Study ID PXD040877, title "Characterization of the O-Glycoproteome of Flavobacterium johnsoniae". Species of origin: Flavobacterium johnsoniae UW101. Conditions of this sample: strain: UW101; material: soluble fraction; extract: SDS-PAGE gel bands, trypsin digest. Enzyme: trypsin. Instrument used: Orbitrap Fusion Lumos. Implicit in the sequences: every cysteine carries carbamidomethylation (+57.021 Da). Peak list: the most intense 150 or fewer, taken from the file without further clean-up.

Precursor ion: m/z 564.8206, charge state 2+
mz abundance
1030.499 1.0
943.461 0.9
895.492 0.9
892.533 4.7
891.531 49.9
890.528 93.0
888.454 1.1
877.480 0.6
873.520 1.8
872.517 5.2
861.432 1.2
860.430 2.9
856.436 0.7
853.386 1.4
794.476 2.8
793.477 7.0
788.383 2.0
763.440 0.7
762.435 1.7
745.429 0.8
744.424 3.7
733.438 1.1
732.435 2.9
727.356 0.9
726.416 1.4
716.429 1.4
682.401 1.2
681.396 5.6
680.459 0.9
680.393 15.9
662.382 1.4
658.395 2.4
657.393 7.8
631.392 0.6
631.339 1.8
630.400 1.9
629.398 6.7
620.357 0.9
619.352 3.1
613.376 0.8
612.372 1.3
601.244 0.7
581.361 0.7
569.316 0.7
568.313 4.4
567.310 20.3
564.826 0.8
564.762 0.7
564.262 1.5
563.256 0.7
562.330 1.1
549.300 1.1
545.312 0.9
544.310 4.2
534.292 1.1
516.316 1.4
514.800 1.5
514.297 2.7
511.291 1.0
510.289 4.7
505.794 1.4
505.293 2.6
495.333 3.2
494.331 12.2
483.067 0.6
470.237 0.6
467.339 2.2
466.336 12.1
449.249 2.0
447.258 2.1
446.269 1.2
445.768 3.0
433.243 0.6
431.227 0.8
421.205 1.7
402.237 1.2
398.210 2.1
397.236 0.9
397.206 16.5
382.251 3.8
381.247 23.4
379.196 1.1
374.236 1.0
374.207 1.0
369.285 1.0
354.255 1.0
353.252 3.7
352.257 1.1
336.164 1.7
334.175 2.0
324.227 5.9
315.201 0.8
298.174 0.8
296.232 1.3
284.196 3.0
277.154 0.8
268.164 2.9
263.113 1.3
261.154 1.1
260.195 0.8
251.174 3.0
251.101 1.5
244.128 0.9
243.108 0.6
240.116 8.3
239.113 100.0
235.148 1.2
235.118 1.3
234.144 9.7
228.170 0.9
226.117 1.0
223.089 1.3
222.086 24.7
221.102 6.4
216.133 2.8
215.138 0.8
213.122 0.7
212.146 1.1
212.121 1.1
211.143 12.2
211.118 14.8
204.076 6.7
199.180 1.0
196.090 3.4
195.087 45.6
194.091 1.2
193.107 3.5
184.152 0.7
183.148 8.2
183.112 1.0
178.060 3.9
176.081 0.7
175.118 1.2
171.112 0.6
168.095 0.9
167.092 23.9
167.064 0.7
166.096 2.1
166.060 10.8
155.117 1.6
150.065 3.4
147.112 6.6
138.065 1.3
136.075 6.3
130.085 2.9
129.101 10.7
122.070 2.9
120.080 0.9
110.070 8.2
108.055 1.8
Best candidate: THPLIGIYSK, almost certain
Modified residues: none; Elemental formula: C53H85N13O14; Share of listed intensity explained: 69%; Cleavages seen: 9 of 9; Organism: Flavobacterium johnsoniae
Fragment ions: 110.070 -> imm(H), 129.101 -> y1-H2O, 130.085 -> y1-NH3, 136.075 -> imm(Y), 147.112 -> y1, 171.112 -> internal IG, 183.148 -> internal PL-CO, 184.152 -> internal PL-CO iso1, 211.118 -> a2, 211.143 -> internal PL, 212.121 -> a2 iso1, 212.146 -> internal PL iso1, 216.133 -> y2-H2O, 221.102 -> b2-H2O, 234.144 -> y2, 235.118 -> internal HP, 235.148 -> y2 iso1, 239.113 -> b2, 240.116 -> b2 iso1, 251.101 -> internal YS, 277.154 -> internal IY, 284.196 -> internal LIG, 324.227 -> internal PLI, 334.175 -> internal GIY, 336.164 -> b3, 379.196 -> y3-H2O, 381.247 -> internal PLIG, 382.251 -> internal PLIG iso1, 397.206 -> y3, 398.210 -> y3 iso1, 421.205 -> internal GIYS, 445.768 -> y8^2, 446.269 -> y8^2 iso1, 447.258 -> internal IGIY, 449.249 -> b4, 494.331 -> internal PLIGI, 495.333 -> internal PLIGI iso1, 505.293 -> y9-H2O^2, 505.794 -> y9-H2O^2 iso1, 510.289 -> y4, 511.291 -> y4 iso1, 514.297 -> y9^2, 514.800 -> y9^2 iso1, 549.300 -> y5-H2O, 562.330 -> b5, 567.310 -> y5, 568.313 -> y5 iso1, 569.316 -> y5 iso2, 619.352 -> b6, 620.357 -> b6 iso1, 657.393 -> internal PLIGIY, 658.395 -> internal PLIGIY iso1, 662.382 -> y6-H2O, 680.393 -> y6, 681.396 -> y6 iso1, 682.401 -> y6 iso2, 732.435 -> b7, 733.438 -> b7 iso1, 793.477 -> y7, 794.476 -> y7 iso1, 872.517 -> y8-H2O, 873.520 -> y8-H2O iso1, 877.480 -> b8-H2O, 890.528 -> y8, 891.531 -> y8 iso1, 892.533 -> y8 iso2, 895.492 -> b8